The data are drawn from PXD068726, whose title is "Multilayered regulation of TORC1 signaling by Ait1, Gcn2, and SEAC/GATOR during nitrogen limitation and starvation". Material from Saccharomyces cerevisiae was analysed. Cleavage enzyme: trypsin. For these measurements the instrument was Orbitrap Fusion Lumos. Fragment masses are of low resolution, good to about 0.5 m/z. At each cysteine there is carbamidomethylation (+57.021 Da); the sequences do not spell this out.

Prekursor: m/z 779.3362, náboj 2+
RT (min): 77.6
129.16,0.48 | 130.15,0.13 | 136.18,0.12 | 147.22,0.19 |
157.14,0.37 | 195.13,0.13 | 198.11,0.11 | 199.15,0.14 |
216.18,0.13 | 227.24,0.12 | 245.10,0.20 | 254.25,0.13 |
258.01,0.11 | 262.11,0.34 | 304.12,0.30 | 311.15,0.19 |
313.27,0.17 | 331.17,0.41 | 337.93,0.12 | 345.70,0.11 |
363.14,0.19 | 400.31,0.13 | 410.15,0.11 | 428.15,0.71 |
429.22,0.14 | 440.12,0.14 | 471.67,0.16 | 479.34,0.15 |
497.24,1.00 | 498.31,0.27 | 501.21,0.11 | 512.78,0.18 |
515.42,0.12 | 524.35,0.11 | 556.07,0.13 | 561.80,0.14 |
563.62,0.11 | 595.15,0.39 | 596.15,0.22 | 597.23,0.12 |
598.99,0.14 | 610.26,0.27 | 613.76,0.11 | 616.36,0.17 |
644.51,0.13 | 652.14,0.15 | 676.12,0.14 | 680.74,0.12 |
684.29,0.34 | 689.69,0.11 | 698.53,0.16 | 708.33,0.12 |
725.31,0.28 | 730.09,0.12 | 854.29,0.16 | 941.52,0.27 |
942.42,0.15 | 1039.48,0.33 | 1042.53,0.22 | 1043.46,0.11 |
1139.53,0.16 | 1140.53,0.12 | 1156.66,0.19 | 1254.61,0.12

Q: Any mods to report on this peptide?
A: Affirmative: oxidation on M3 and phosphorylation on S11.

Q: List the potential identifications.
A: GVM[Oxidation]NTSEDLPS[Phospho]PSK (prob. 98%)

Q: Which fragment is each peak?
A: 147.22 -> y1+ | 331.17 -> y3+ | 595.15 -> y5+ | 708.33 -> y6+ | 1039.48 -> y9+ | 1254.61 -> y11+ | 157.14 -> b2+ | 304.12 -> b3+ | 216.18 -> y2-H2O+ | 313.27 -> y3-H2O+ | 497.24 -> y5-H3PO4+ | 610.26 -> y6-H3PO4+ | 725.31 -> y7-H3PO4+ | 428.15 -> y8-H3PO4++ | 941.52 -> y9-H3PO4+ | 1156.66 -> y11-H3PO4+ | 501.21 -> b5-H2O+ | 129.16 -> a2+ | 400.31 -> y4-H3PO4+ or b4-H2O+ | 1042.53 -> y10-H3PO4+ or b10-H2O+ | 942.42 -> y9-H3PO4+ isotope

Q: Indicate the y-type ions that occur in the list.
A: y1, y3, y5, y6, y9 and y11.